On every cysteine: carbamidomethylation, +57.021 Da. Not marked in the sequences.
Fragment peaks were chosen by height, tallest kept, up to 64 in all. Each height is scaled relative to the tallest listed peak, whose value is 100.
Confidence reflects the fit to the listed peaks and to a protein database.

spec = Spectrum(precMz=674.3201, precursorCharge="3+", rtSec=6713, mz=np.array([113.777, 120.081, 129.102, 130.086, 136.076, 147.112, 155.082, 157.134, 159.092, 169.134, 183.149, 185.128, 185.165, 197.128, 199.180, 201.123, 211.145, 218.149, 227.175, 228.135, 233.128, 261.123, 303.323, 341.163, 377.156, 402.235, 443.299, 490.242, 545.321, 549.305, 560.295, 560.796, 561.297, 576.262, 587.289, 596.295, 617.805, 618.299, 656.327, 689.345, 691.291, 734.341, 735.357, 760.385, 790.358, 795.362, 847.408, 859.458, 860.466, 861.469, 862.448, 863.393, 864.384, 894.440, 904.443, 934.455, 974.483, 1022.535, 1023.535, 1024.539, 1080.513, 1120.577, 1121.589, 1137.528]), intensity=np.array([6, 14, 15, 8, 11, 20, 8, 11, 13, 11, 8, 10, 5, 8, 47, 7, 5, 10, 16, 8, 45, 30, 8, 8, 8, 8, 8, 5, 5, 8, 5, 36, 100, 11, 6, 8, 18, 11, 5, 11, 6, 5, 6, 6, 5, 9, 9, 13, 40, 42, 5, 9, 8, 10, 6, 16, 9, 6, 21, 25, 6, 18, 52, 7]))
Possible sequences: {"ALEDTIDESLSSAIDNEAK": "90%"}
Modified residues: none
Molecular formula: C83H137N21O37
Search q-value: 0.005
Peak labels: y1-H2O 129.102, y1-NH3 130.086, y1 147.112, a2 157.134, b2 185.128, y2-NH3 201.123, y2 218.149, y5 576.262, y6 689.345, y7 760.385, y8 847.408, y9 934.455

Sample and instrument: The digest was prepared with trypsin. Fragmentation = HCD.